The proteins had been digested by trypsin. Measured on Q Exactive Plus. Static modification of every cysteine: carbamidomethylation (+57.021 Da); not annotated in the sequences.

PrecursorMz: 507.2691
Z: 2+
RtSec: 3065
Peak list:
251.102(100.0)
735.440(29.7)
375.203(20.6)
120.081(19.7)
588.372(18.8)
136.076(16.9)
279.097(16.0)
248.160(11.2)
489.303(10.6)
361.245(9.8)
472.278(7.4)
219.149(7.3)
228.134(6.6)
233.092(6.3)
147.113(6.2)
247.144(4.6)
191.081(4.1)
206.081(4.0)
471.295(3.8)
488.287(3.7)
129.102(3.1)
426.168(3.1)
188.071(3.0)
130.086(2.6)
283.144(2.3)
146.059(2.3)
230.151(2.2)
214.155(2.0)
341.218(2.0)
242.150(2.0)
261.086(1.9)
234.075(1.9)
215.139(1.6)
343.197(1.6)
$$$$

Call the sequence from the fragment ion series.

The uncharged mass of the precursor at m/z 507.2691 (2+) is 1012.524 Da.

y series, C-terminal end first, starting from the mass of water plus a proton (19.018):
y1 147.113: +128.095 = K
y2 248.160: +101.047 = T
y3 361.245: +113.085 = L/I
y4 489.303: +128.058 = Q
y5 588.372: +99.069 = V
y6 735.440: +147.068 = F
Step from the final y ion to the whole peptide (MH+): 278.09 = maybe D + Y, or F + M, or M + M(+15.99); order not shown

b-ion series, N-terminus onward, starting at 1.007 (a proton):
b2 279.097: +278.090 = maybe D + Y, or F + M, or M + M(+15.99); order not shown
b3 426.168: +147.071 = F

Together the steps give [gap 278.090]FVQLTK, with each open stretch written as its mass. Each L may be isoleucine.

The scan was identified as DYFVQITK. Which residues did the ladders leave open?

278.090: DY, 278.090 by calculation
Its calculated mass is 1012.523 Da, and the precursor gives 1012.524.

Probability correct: 0.99
Identified fragments: 120.08 Imm-F, 129.10 y1-18, 130.09 y1-17, 136.08 Imm-Y, 147.11 y1, 214.16 int QI-28, 215.14 int IT, 219.15 int FV-28, 228.13 int VQ, 230.15 y2-18, 242.15 int QI, 247.14 int FV, 248.16 y2, 251.10 a2, 261.09 b2-18, 279.10 b2, 341.22 int VQI, 343.20 int QIT, 361.25 y3, 375.20 int FVQ, 426.17 b3, 471.30 y4-18, 472.28 y4-17, 488.29 int FVQI, 489.30 y4, 588.37 y5, 735.44 y6